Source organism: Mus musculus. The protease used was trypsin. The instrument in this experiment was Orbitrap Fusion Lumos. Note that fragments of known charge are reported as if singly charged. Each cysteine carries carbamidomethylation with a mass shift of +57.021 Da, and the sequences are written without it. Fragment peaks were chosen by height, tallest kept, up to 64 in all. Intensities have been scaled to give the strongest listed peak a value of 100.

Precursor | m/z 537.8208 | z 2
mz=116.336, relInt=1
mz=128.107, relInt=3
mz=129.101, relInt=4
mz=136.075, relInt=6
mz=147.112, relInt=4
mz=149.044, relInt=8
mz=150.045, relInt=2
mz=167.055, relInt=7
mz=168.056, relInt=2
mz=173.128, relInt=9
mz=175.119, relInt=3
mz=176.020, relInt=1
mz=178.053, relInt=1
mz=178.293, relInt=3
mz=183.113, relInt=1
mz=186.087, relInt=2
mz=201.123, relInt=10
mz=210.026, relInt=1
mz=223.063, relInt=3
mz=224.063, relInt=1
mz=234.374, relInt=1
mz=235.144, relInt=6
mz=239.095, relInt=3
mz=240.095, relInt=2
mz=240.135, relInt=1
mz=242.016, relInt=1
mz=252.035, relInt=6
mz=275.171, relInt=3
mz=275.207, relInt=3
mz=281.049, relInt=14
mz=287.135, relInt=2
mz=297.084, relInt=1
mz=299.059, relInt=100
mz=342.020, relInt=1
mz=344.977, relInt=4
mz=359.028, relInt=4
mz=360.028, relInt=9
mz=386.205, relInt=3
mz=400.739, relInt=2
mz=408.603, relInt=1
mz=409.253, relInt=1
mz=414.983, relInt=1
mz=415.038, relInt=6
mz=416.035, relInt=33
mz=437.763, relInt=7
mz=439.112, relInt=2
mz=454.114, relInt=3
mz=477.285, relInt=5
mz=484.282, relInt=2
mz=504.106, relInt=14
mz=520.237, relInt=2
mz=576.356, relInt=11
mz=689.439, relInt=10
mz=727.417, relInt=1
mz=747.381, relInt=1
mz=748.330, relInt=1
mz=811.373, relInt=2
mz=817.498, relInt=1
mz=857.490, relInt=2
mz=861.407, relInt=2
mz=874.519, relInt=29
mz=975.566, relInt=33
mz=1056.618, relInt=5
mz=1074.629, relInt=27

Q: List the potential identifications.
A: {"VTGQIVAMKK": "high, 99%"}

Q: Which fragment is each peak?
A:
ion	m/z
y1-H2O+	129.10
y1+	147.11
a2+	173.13
b2-H2O+	183.11
b2+	201.12
b3-H2O+	240.14
y2+	275.21
int TGQ	287.14
b4+	386.21
y7-NH3++	400.74
y7++	409.25
y8++	437.76
y4+	477.29
y5+	576.36
y6+	689.44
y7+	817.50
y8-NH3+	857.49
y8+	874.52
y9+	975.57
prec+	1074.63

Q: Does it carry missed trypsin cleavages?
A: Cleavage was missed after K9, for a total of 1.

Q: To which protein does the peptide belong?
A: Cyclin-dependent kinase 1 (Cdk1, P11440), residues 25 to 34.